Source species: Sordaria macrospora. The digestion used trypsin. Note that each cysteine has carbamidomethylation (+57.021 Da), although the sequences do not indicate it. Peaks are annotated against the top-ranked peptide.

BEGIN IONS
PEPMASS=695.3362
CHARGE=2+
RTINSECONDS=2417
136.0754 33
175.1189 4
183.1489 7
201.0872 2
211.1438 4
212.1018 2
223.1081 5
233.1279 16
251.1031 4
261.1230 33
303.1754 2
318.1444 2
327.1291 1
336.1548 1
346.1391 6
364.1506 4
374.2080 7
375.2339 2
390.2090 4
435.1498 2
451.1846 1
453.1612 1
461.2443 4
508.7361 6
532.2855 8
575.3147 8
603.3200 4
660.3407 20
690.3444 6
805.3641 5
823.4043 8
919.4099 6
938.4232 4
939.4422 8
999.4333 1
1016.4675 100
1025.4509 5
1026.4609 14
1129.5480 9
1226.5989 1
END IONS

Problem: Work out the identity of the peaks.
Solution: y1 +R 175.1189; y3 +LS 375.2339; y5 +AE 575.3147; y6 +D 690.3444; y7 +D 805.3641; y8 +N 919.4099; y9 +P 1016.4675; y9^2 508.7361; y10 +I 1129.5480; y11 +P 1226.5989; b2 +YP 261.1230; b3 +I 374.2080; y9-NH3 999.4333; a2 233.1279; PI-CO internal 183.1489; AE internal 201.0872; PI internal 211.1438; PN internal 212.1018; PND internal 327.1291; imm Y 136.0754

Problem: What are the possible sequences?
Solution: YPIPNDDAELSR
Match probability: 99%

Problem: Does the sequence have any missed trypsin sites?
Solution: No missed sites.